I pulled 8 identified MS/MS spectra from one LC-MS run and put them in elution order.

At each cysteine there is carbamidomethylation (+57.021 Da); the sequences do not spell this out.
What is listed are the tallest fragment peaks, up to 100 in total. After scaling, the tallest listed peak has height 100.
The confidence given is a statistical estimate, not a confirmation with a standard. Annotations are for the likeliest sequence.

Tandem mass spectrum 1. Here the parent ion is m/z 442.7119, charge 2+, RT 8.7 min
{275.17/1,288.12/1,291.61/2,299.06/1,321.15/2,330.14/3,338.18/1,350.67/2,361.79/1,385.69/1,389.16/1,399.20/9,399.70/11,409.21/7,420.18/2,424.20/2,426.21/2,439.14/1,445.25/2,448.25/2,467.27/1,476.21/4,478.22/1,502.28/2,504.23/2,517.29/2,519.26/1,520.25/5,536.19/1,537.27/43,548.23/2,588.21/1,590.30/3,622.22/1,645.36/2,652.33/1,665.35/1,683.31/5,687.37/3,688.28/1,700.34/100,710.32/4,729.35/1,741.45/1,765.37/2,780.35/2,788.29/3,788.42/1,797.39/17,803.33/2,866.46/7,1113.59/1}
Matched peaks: 338.18 [y(2) +YR] | 409.21 [y(3) +A] | 537.27 [y(4) +Q] | 700.34 [y(5) +Y] | 350.67 [y(5)++] | 797.39 [y(6) +P] | 399.20 [y(6)++] | 476.21 [b(4)] | 710.32 [b(6) +AY] | 321.15 [y(2)-NH3] | 519.26 [y(4)-H2O] | 520.25 [y(4)-NH3] | 683.31 [y(5)-NH3] | 780.35 [y(6)-NH3] | 330.14 [b(3)-H2O]
Proposed sequence: SPYQAYR (firm, 99%)

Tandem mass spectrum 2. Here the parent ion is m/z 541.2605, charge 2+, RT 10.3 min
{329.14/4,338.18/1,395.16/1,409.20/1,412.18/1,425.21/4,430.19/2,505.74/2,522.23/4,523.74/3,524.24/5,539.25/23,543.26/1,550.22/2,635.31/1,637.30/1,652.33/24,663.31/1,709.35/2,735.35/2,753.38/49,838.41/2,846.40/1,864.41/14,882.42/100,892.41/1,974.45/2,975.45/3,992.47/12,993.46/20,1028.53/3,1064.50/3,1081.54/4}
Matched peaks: 338.18 [y(2) +YR] | 425.21 [y(3) +S] | 539.25 [y(4) +N] | 652.33 [y(5) +I] | 753.38 [y(6) +T] | 882.42 [y(7) +E] | 505.74 [y(8)++ +Q] | 329.14 [b(3) +AQE] | 430.19 [b(4) +T] | 543.26 [b(5) +I] | 522.23 [y(4)-NH3] | 635.31 [y(5)-NH3] | 864.41 [y(7)-H2O] | 992.47 [y(8)-H2O] | 993.46 [y(8)-NH3] | 412.18 [b(4)-H2O]
Proposed sequence: AQETINSYR (firm, 99%)

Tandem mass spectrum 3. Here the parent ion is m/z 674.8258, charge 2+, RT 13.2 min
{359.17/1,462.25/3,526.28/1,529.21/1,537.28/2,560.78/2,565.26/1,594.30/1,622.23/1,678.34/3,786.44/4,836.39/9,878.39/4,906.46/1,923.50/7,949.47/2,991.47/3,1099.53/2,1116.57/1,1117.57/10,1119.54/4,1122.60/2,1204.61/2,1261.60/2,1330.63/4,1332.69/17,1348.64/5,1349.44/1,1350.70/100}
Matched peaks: 836.39 [y(8)] | 949.47 [y(9) +L] | 1117.57 [y(11) +PA] | 1204.61 [y(12) +S] | 1261.60 [y(13) +G] | 1099.53 [y(11)-H2O] | 1348.64 [parent]
Proposed sequence: SGSPALGTNAMSQK (good, 90%)

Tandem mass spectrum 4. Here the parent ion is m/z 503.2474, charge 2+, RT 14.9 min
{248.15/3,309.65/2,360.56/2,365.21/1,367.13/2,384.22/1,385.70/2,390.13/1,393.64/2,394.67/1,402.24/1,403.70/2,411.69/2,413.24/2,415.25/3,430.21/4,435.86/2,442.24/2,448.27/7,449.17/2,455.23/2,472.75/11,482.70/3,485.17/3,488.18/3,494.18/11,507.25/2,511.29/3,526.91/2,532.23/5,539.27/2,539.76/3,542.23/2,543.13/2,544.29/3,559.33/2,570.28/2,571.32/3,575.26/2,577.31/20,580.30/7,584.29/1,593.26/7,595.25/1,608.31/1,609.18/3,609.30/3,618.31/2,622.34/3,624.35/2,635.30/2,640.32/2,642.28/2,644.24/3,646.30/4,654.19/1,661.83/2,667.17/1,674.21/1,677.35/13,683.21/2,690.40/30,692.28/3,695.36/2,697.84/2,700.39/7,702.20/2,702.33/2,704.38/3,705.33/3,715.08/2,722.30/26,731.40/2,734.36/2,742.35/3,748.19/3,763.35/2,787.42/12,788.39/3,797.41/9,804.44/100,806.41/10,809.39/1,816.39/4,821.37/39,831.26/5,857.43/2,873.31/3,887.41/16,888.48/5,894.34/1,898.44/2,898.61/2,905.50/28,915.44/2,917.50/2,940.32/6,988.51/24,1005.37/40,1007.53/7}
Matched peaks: 593.26 [y(5)] | 722.30 [y(6) +E] | 821.37 [y(7) +V] | 413.24 [b(4)]
Proposed sequence: AIVEMEEGK (good, 90%)
Likely co-fragmented peptide: TTNIESLTK [z=2] - 577.31 [y(5)] | 646.30 [b(6)] | 690.40 [y(6)] | 804.44 [y(7)] | 905.50 [y(8)]

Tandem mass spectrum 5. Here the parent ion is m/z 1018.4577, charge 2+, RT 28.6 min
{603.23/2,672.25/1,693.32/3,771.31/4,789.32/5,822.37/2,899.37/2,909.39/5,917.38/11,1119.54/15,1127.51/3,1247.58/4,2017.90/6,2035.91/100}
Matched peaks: 693.32 [y(7)] | 822.37 [y(8) +E] | 909.39 [y(9) +S] | 1119.54 [y(11) +PI] | 1247.58 [y(12) +Q] | 603.23 [b(6)] | 789.32 [b(8) +SV] | 917.38 [b(9) +Q] | 1127.51 [b(11) +PI] | 672.25 [b(7)-H2O] | 771.31 [b(8)-H2O] | 899.37 [b(9)-H2O] | 2035.91 [parent]
Proposed sequence: ADSVDDSVQPISEGAEGFGR (good, 90%)

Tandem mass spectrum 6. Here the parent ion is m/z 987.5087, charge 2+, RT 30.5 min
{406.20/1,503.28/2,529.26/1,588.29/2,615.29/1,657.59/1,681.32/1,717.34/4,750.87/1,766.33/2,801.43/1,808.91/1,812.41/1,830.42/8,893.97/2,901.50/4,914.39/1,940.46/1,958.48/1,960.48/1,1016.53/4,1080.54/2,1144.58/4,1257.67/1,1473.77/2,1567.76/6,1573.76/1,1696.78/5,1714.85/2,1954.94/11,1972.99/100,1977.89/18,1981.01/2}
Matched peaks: 503.28 [y(4)] | 901.50 [y(8)] | 1016.53 [y(9) +D] | 1144.58 [y(10) +Q] | 1257.67 [y(11) +I] | 588.29 [b(6)] | 717.34 [b(7) +E] | 830.42 [b(8) +I] | 958.48 [b(9) +Q] | 812.41 [b(8)-H2O] | 940.46 [b(9)-H2O]
Proposed sequence: STLAQSEIQDGDILTVQR (good, 90%)

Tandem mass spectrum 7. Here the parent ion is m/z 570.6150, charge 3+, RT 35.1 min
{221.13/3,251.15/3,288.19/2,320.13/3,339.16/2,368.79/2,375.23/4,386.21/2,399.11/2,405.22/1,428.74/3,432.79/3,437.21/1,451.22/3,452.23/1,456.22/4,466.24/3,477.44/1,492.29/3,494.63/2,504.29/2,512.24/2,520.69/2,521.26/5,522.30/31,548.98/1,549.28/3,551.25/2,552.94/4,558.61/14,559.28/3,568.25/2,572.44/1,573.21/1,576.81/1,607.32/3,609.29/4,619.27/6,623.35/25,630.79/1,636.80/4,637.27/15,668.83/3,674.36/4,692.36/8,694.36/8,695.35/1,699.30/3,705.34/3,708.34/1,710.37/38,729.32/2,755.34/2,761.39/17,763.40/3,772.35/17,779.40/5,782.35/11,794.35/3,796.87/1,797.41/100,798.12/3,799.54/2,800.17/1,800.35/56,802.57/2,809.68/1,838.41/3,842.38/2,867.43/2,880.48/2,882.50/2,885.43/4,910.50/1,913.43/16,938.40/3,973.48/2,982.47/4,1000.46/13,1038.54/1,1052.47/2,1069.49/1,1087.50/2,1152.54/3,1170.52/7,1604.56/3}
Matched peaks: 375.23 [y(3) +SLR] | 522.30 [y(4) +F] | 623.35 [y(5) +T] | 710.37 [y(6) +S] | 797.41 [y(7) +S] | 910.50 [y(8) +L] | 800.35 [b(7)] | 913.43 [b(8) +L] | 1000.46 [b(9) +S] | 1087.50 [b(10) +S] | 504.29 [y(4)-H2O] | 692.36 [y(6)-H2O] | 779.40 [y(7)-H2O] | 320.13 [b(3)-H2O] | 782.35 [b(7)-H2O] | 1069.49 [b(10)-H2O] | 251.15 [HL internal] | 437.21 [HLAD internal]
Proposed sequence: EAHLADYLSSTFSLR (good, 90%)

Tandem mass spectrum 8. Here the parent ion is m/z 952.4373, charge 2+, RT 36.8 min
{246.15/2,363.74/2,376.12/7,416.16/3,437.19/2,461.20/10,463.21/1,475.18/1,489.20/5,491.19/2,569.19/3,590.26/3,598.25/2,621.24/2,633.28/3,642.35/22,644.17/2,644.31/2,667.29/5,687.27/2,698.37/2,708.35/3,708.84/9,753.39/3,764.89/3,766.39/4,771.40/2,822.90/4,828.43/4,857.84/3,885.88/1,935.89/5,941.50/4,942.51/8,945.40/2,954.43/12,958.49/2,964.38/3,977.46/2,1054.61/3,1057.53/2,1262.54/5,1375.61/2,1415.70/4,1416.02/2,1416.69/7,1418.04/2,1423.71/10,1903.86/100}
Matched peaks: 642.35 [y(6)] | 771.40 [y(7) +E] | 828.43 [y(8) +G] | 941.50 [y(9) +L] | 1415.70 [y(13)] | 708.35 [y(13)++] | 764.89 [y(14)++ +I] | 376.12 [b(3) +MED] | 489.20 [b(4) +I] | 1262.54 [b(11)] | 753.39 [y(7)-H2O]
Proposed sequence: MEDIPDFDLGEPGLEAR (good, 90%)

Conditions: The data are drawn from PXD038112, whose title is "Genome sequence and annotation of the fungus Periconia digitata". Sample: Periconia digitata. Recorded for this sample: strain: Y3 (CNCM I-4278); material: mycelium. The digesting enzyme was trypsin. The data come from timsTOF Pro.